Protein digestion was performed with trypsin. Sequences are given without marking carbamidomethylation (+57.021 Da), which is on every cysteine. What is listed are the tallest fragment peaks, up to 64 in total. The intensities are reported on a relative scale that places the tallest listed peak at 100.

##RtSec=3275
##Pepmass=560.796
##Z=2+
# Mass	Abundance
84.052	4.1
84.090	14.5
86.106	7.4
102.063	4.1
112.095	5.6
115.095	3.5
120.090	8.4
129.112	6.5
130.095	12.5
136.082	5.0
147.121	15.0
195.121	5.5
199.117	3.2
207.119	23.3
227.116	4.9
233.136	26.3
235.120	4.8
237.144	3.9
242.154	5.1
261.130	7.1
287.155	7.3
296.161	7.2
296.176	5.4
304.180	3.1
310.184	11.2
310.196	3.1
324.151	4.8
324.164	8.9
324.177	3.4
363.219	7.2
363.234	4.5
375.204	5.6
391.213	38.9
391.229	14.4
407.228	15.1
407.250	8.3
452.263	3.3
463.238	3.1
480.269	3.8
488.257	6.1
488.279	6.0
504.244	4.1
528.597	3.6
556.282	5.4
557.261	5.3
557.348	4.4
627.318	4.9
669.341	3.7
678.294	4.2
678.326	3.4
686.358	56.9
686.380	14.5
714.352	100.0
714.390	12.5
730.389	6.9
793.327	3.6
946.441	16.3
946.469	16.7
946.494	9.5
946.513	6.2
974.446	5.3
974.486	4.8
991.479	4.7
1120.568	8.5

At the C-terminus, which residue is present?
Lysine [K].

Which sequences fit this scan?
SFRPPEPYK [90%]

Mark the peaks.
b(6) at 714.35; b(3) at 391.21; y(3) at 407.23; a(3) at 363.22; y(6) at 730.39; b(4) at 488.26; b(8) at 974.49

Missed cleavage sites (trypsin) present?
Count: 0.